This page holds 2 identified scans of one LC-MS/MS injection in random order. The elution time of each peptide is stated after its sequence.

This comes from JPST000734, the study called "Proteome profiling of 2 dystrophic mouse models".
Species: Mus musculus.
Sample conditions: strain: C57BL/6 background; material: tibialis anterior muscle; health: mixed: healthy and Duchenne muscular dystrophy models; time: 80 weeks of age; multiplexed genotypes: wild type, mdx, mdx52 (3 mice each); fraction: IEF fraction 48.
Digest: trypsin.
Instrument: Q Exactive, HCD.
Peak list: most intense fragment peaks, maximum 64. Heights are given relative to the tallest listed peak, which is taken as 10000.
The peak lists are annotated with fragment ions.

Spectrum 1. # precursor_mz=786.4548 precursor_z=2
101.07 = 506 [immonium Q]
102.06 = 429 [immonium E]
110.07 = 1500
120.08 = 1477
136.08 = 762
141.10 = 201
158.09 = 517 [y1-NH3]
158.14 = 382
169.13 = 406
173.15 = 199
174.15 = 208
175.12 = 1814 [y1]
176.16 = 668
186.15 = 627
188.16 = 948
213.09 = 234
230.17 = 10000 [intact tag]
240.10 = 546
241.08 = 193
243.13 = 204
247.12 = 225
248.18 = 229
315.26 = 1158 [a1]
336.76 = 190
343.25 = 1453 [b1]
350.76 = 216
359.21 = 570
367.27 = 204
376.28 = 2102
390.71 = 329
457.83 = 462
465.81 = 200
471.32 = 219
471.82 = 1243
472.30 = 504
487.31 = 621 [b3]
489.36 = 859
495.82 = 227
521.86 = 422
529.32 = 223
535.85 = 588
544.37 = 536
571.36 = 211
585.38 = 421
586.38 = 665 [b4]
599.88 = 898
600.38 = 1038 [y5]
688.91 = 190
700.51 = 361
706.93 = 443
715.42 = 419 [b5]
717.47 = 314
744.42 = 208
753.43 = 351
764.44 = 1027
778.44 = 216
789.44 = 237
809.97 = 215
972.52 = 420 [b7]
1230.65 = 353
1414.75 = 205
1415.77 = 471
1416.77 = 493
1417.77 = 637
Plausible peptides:
1. [TMT6plex]-IGSVEEQLAQLR: 99%
tR = 51.5 min

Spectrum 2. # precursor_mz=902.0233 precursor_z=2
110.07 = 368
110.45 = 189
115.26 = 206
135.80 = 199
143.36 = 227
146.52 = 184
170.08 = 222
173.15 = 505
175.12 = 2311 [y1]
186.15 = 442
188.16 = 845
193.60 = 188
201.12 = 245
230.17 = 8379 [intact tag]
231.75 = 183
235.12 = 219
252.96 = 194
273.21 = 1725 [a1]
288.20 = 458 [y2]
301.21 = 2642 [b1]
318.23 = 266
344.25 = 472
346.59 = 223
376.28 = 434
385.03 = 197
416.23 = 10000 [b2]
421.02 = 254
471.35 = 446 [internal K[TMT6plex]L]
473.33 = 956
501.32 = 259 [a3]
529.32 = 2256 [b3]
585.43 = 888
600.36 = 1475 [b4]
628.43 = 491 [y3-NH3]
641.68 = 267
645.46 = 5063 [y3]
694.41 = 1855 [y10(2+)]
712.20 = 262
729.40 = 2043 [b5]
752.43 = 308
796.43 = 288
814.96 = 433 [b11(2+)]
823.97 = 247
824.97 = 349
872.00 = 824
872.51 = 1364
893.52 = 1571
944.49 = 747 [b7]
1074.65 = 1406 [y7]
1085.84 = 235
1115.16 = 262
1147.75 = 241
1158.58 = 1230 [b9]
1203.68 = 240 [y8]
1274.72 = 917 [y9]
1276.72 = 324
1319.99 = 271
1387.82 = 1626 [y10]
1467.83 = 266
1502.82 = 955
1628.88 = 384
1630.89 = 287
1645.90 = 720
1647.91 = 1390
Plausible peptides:
1. [TMT6plex]-ADIAESQVN[Deamidated]K[TMT6plex]LR: 99%
tR = 36.6 min